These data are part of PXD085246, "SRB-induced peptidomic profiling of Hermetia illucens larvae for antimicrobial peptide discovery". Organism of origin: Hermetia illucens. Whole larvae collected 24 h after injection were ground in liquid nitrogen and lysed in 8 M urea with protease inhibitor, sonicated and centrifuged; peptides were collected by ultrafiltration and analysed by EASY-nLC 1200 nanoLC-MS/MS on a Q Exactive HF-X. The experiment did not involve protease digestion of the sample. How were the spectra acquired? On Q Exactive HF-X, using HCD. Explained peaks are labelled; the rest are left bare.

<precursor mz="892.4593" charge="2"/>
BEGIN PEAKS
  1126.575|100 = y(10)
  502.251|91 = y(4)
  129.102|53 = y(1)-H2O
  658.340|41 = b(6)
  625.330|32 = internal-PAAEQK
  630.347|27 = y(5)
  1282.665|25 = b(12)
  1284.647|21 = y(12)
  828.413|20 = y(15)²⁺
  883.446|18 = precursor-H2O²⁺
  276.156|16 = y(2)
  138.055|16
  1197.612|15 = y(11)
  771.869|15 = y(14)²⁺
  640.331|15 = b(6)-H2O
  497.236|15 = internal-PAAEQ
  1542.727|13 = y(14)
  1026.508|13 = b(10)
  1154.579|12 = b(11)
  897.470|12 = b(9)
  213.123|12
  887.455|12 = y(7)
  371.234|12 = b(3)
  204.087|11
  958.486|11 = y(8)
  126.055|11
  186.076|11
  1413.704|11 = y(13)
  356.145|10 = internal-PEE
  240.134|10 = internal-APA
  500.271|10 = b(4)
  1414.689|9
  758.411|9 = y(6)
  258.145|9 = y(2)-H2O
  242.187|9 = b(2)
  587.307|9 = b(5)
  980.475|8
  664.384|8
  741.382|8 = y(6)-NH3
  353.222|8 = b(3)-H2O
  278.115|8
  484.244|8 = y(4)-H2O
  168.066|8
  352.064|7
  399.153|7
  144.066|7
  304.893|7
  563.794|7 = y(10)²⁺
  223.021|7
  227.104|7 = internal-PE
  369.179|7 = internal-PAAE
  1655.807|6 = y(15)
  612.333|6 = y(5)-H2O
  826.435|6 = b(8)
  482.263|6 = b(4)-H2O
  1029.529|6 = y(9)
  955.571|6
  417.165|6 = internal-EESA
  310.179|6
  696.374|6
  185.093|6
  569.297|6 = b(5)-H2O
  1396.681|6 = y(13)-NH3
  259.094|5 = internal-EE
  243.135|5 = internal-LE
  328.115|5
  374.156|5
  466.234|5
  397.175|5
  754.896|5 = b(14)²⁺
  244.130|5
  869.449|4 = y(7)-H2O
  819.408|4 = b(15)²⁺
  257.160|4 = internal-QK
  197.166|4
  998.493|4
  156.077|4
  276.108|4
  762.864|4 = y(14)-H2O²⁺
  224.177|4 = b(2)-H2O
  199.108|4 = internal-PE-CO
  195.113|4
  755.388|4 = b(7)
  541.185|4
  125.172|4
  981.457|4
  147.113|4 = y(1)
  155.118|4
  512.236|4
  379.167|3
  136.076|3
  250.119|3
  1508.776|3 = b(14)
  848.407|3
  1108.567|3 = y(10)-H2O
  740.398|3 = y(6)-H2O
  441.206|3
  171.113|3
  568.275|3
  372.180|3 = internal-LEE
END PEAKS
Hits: {"KLEESAPAAEQKPEEK": 0.99}
Calculated monoisotopic mass: 1782.9000 Da; Precursor mass error: +2.3 ppm; Intensity explained: 77%; From protein: Uncharacterized protein (HERILL_LOCUS12798, A0A7R8YZB4); Protein positions: 307-322; Species: Hermetia illucens; Order not shown by the fragments: P13-E14